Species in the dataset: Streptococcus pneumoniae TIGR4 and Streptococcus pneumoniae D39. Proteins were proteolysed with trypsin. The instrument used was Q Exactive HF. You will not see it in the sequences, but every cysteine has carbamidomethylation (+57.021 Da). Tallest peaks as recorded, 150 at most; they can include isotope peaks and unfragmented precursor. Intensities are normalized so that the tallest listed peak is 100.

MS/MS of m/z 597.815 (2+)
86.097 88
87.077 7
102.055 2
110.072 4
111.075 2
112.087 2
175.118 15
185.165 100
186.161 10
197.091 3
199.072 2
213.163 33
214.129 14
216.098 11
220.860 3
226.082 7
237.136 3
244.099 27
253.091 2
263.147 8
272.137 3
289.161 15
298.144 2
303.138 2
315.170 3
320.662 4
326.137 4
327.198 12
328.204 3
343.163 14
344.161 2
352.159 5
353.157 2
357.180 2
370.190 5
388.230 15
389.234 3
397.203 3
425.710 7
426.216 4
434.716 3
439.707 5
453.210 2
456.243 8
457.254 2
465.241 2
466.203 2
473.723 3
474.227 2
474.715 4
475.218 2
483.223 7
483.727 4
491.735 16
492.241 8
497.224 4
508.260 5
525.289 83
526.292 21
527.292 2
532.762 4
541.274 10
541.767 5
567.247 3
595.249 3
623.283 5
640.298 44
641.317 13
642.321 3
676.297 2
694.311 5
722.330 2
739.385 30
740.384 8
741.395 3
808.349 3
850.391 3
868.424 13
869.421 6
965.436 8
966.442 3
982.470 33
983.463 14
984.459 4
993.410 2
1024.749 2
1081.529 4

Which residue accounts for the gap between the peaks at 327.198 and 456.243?
Gap of 129.045 observed, consistent with residue mass 129.043 for glutamate (E).

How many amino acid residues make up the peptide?
It has 10 residues.

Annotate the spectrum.
imm(L/I) at 86.097, imm(E) at 102.055, imm(H) at 110.072, imm(R-17) at 112.087, y1 at 175.118, a2 at 185.165, b2 at 213.163, internal HV at 237.136, internal DH at 253.091, y2-17 at 272.137, y2 at 289.161, y5^2+ at 320.662, b3 at 327.198, b3 isotope at 328.204, internal VNE at 343.163, internal VDH at 352.159, y6^2+ at 370.190, y3 at 388.230, y3 isotope at 389.234, y7-18^2+ at 425.710, y7^2+ at 434.716, b4 at 456.243, internal DHVN at 466.203, y8-17^2+ at 483.223, y8-17^2+ isotope at 483.727, y8^2+ at 491.735, y8^2+ isotope at 492.241, y4-17 at 508.260, y4 at 525.289, y4 isotope at 526.292, y4 2nd isotope at 527.292, y9-17^2+ at 532.762, y9^2+ at 541.274, y5-17 at 623.283, y6 at 739.385, y6 isotope at 740.384, y7 at 868.424, y7 isotope at 869.421, y8-17 at 965.436, y8-17 isotope at 966.442, y8 at 982.470, y9 at 1081.529

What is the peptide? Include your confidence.
IVNEVDHVNR
Confidence in the match: 0.99

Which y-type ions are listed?
y1, y2, y3, y4, y5, y6, y7, y8 and y9.

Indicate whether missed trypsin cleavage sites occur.
Zero missed sites.

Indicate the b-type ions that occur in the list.
b2, b3 and b4.